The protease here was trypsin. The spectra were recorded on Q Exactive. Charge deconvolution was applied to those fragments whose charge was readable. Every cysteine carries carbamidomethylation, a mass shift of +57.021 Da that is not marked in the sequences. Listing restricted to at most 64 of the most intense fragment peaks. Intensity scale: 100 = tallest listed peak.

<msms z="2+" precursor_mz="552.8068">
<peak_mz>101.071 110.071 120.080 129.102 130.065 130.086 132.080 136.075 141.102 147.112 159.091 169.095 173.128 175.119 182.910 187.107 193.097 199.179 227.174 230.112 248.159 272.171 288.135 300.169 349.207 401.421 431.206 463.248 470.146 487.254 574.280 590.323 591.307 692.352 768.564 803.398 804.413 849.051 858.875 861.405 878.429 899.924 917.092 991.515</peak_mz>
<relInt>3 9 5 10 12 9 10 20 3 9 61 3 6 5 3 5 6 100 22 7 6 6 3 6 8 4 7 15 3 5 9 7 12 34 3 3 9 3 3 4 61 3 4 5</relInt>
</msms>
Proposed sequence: ILWTQNTTK
Confidence: 99%
PTMs: none | Theoretical neutral mass: 1103.5975 Da | Share of listed intensity explained: 74% | Measured neutral mass: 1103.599 Da | Order not shown by the fragments: none
Fragment assignments:
y1	147.112
y2	248.159
y3	349.207
y4	463.248
y5	591.307
y6	692.352
y7	878.429
y8	991.515
b2	227.174
y1-H2O	129.102
y1-NH3	130.086
y5-NH3	574.280
y7-NH3	861.405
y7-NH3(2+)	431.206
y8-H2O(2+)	487.254
a2	199.179
int. TQ	230.112
int. WT	288.135
int. LW	300.169
immonium Q	101.071
immonium W	159.091